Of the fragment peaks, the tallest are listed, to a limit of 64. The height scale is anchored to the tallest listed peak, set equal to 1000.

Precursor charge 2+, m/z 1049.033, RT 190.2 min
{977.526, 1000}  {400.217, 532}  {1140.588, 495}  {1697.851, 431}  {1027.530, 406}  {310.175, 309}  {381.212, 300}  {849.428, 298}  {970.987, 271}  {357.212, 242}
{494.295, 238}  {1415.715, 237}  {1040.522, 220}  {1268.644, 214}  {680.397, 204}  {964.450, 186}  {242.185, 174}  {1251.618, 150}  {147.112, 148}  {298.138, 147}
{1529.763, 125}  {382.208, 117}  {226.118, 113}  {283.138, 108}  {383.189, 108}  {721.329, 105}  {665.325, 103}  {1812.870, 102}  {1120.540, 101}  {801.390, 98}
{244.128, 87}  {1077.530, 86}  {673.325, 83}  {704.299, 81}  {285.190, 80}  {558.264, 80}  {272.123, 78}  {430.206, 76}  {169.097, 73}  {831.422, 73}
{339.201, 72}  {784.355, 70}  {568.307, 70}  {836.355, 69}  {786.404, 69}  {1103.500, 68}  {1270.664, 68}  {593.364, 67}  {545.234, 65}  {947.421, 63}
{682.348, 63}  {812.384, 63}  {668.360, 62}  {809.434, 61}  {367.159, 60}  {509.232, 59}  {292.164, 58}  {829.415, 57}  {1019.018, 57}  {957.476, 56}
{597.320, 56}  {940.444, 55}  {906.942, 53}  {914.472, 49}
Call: (+43.01)-LKDPANFQYPAESVLAYK
Match probability: 99%
Elemental formula: C97H145N23O29; Intensity explained: 75%; Protein's organism: Homo sapiens; Observed mass: 2096.051 Da; Stretches of unproven order: P4-A5, P10-A11
Marked peaks:
977.53: y9
400.22: b3
1140.59: y10
1697.85: y15
310.18: y2
381.21: y3
849.43: y15^2+
970.99: y17^2+
494.30: y4
1415.72: y12
1040.52: p-17^2+
1268.64: y11
680.40: y6
1251.62: y11-17
147.11: y1
298.14: internal-PAE
1529.76: y13
382.21: b3-18
283.14: internal-PAN
383.19: b3-17
721.33: internal-PANFQY
665.33: b6-17
1812.87: y16
1120.54: b9
244.13: internal-KD
285.19: b2
558.26: internal-PANFQ
430.21: internal-PANF
169.10: internal-PA
568.31: b5
1103.50: b9-17
593.36: y5
682.35: b6
812.38: b7-17
809.43: y7
292.16: y2-18
829.42: b7
957.48: b8
597.32: internal-PAESVL
940.44: b8-17
906.94: y16^2+

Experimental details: The specimen is from Homo sapiens. Ions fragmented via HCD.